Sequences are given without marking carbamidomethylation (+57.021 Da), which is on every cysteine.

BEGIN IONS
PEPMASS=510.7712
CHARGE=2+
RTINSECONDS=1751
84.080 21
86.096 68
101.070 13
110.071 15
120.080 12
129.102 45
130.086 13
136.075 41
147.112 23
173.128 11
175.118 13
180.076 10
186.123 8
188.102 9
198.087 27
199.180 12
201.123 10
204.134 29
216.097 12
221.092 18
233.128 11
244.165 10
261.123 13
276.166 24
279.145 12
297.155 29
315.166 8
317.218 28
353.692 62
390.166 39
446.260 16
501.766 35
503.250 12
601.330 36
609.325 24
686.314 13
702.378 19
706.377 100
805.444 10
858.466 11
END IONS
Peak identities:
m/z 147.112: y1 +K
m/z 204.134: y2 +G
m/z 317.218: y3 +L
m/z 446.260: y4 +E
m/z 609.325: y5 +Y
m/z 706.377: y6 +P
m/z 353.692: y6++
m/z 805.444: y7 +V
m/z 216.097: b2 +QS
m/z 315.166: b3 +V
m/z 129.102: y1-H2O
m/z 130.086: y1-NH3
m/z 186.123: y2-H2O
m/z 198.087: b2-H2O
m/z 297.155: b3-H2O
m/z 686.314: b6-H2O
m/z 101.070: a1
m/z 188.102: a2
m/z 501.766: parent-H2O++
m/z 233.128: internal PY-CO
m/z 261.123: internal PY
m/z 390.166: internal PYE
m/z 503.250: internal PYEL
m/z 84.080: imm(K-NH3)
m/z 86.096: imm(L/I)
m/z 136.075: imm(Y)
Potential peptides:
1. QSVPYELGK (confidence 0.99)
Modifications: none
Monoisotopic mass: 1019.5288 Da
Precursor mass error: -0.9 ppm
Matched intensity: 77%
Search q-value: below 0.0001
Residues the ladder does not order: Q1-S2

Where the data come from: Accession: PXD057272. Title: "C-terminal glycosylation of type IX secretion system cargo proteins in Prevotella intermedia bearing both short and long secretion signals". Source organism: Prevotella intermedia ATCC 25611 = DSM 20706. The sample: strain: ATCC 25611; medium: brain-heart infusion and tryptic soy broth with hemin, vitamin K and cysteine; time: 24 h growth. The proteins had been digested by trypsin. Recorded on Orbitrap Fusion Lumos.